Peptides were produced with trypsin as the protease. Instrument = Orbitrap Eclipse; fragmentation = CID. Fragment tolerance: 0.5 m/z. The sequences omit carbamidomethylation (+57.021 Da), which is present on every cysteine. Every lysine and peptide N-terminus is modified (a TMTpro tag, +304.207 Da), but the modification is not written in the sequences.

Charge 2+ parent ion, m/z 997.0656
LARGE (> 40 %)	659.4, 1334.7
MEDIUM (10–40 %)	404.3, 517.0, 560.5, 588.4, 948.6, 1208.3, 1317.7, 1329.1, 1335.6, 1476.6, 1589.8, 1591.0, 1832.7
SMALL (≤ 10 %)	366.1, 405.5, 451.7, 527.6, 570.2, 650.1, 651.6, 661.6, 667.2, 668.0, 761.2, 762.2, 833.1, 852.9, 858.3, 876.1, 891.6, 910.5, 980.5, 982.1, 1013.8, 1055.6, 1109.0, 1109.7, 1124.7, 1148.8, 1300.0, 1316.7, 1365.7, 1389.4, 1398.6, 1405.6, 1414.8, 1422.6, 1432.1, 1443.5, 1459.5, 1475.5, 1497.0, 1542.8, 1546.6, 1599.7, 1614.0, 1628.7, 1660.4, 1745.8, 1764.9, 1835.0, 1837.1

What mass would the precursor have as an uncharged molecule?
1992.117 Da = 2 × (m/z − 1.00728).

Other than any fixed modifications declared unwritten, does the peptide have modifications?
No, none.

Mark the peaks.
y6 980.5
y7 1109.7
y9 1334.7
y9++ 668.0
y10 1405.6
y11 1476.6
y12 1589.8
b1 404.3
b3 588.4
b4 659.4
b11 1414.8
b12 1542.8
y9-H2O 1316.7
y9-NH3 1317.7
b8-H2O 1124.7
a3 560.5
y9 M+1 1335.6

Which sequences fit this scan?
#1 VLAAPQEESNAQK - near certain

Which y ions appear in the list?
y6, y7, y9, y10, y11 and y12.

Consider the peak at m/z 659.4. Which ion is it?
The ion observed at m/z 659.4 is b4. It represents the first 4 residues (VLAA), charge 1+.

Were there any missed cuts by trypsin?
The peptide contains none.